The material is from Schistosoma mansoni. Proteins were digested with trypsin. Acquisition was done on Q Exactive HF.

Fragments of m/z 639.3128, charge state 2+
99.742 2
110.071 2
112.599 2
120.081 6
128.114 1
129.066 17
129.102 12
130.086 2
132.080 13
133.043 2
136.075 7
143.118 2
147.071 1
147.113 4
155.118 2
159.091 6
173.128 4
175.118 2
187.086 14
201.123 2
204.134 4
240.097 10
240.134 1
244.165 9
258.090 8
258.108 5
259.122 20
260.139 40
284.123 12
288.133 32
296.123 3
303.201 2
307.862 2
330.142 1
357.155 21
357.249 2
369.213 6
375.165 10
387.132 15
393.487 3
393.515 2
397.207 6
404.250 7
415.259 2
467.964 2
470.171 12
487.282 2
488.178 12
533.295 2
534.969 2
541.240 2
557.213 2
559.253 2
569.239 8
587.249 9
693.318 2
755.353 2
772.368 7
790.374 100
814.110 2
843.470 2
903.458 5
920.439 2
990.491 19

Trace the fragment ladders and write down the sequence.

The neutral mass calculated from the precursor m/z 639.3128 and charge 2+ is 1276.611 Da.

y-ion series, C-terminus onward, starting at 19.018 (water plus a proton):
y1 147.113: +128.095 = K
y2 204.134: +57.021 = G
y3 303.201: +99.067 = V
y4 404.250: +101.049 = T
y5 533.295: +129.045 = E
y6 693.318: +160.023 = C(+57.02)
y7 790.374: +97.056 = P
y8 903.458: +113.084 = L/I
y9 990.491: +87.033 = S
MH+ minus the last y ion: 287.13 = a gap that fits M + R, or T + W (order open)

The b-ion series, read from the N-terminus, with a start of 1.007 (one proton):
b2 288.133: +287.126 = a gap that fits M + R, or T + W (order open)
b3 375.165: +87.032 = S

Reading, N- to C-terminus: [287.126 Da]SLPC(+57.02)ETVGK (unresolved stretches are given as masses). Read L as L or I.

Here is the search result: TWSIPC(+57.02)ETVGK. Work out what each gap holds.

- TW: calculated 287.127, observed 287.126
The whole peptide comes to 1276.612 Da, against 1276.611 measured.

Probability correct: 99%
Peak assignments: 129.102 (y1-H2O) | 130.086 (y1-NH3) | 133.043 (imm. C(cam)) | 147.113 (y1) | 159.091 (imm. W) | 173.128 (SI-CO internal) | 201.123 (SI internal) | 204.134 (y2) | 258.090 (PC(+57.02) internal) | 260.139 (a2) | 288.133 (b2) | 303.201 (y3) | 357.155 (b3-H2O) | 375.165 (b3) | 387.132 (PC(+57.02)E internal) | 404.250 (y4) | 488.178 (PC(+57.02)ET internal) | 533.295 (y5) | 587.249 (PC(+57.02)ETV internal) | 693.318 (y6) | 772.368 (y7-H2O) | 790.374 (y7) | 903.458 (y8) | 990.491 (y9)